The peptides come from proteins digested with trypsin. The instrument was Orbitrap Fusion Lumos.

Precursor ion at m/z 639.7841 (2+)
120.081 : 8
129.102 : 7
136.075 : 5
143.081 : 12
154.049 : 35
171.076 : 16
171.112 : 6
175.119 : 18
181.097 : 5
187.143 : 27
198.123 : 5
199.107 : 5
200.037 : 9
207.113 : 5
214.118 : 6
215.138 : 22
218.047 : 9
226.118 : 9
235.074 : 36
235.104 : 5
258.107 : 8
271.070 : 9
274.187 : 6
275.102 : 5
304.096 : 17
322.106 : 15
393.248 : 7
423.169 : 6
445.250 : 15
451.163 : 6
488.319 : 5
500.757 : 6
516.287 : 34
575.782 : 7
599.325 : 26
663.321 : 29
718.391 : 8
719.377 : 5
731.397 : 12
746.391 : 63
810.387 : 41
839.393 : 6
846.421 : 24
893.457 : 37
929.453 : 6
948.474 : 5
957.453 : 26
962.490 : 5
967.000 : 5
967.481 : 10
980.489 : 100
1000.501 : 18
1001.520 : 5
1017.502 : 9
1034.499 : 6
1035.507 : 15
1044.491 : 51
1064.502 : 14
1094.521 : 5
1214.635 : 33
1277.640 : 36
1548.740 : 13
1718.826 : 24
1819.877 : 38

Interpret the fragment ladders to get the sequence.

The precursor is at m/z 639.7841, its charge is 2+, and its neutral mass is 1277.554 Da.

Stepping through the y ions from the C-terminus, beginning from water plus a proton (19.018):
y1 175.119: +156.101 = R
y2 274.187: +99.068 = V
y4 445.250: +171.063 = perhaps G + N (order unknown)
y5 516.287: +71.037 = A
y6 663.321: +147.034 = M(+15.99)
y7 810.387: +147.066 = F
y8 957.453: +147.066 = F
y9 1044.491: +87.038 = S
Subtracting the last y ion from MH+: 234.07 = perhaps M(+15.99) + S (order unknown)

b ions: N-terminus first, starting mass one proton (1.007):
b2 235.074: +234.067 = perhaps M(+15.99) + S (order unknown)
b3 322.106: +87.032 = S

What the steps support is [234.067]SFFM[Oxidation]A[171.063]VR; they leave the rest open.

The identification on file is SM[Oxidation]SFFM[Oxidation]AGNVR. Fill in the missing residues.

234.067 = SM[Oxidation] (calculated 234.067)
171.063 = GN (calculated 171.064)
Its calculated mass is 1277.553 Da, and the precursor gives 1277.554.

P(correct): 99%
Fragment assignments:
- y9-CH4SO, 980.489
- y7-CH4SO, 746.391
- y9, 1044.491
- y7, 810.387
- y8-CH4SO, 893.457
- b2, 235.074
- y5, 516.287
- y6, 663.321
- y6-CH4SO, 599.325
- y8, 957.453
- y1, 175.119
- b3-H2O, 304.096
- b2-CH4SO, 171.076
- b3, 322.106
- y4, 445.250
- F immonium, 120.081
- b3-CH4SO, 258.107
- b4-H2O, 451.163
- internal-FM[Oxidation]AG, 423.169
- y2, 274.187